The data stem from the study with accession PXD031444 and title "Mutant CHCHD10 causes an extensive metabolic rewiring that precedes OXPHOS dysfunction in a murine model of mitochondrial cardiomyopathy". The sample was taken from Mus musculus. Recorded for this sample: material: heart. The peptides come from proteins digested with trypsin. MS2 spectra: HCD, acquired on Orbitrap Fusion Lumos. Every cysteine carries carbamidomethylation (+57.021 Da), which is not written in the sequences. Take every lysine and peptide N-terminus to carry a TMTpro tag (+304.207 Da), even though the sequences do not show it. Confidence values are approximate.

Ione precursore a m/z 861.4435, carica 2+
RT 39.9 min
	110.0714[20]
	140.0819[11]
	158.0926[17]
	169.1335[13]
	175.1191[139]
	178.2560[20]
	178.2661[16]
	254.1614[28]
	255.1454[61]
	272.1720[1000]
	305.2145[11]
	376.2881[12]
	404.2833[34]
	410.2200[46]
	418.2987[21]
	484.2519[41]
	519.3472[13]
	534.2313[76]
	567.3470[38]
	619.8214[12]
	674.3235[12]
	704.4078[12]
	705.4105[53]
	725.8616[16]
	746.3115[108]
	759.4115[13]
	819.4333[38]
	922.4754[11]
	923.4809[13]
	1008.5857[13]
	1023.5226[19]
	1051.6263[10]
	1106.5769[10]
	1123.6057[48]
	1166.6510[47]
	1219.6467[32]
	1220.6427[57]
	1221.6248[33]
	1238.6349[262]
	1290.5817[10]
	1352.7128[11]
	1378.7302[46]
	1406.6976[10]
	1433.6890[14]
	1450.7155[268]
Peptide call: LTADFRDDPDPR (confidence 99%)
Calculated monoisotopic mass: 1720.8705 Da; Matched intensity: 75%; Bond coverage: 8 of 11; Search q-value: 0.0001; Taxon: Mus musculus; Precursor neutral mass: 1720.872 Da
Fragment ions:
y1-NH3 158.0926
y1 175.1191
y2-H2O 254.1614
y2-NH3 255.1454
y2 272.1720
tag ion 305.2145
b1 418.2987
y4 484.2519
b2 519.3472
int DFRD 534.2313
b8^2 619.8214
b4 705.4105
b10^2 725.8616
b6 1008.5857
b7-NH3 1106.5769
b7 1123.6057
b8 1238.6349
b10-NH3 1433.6890
b10 1450.7155
Further peaks fit a co-eluting peptide: VYHDPSTQEPVTYSQLQQR [z=3] - b2 567.3470, b3 704.4078, y6 759.4115, b4 819.4333, y7 922.4754, y8 1023.5226, y10 1219.6467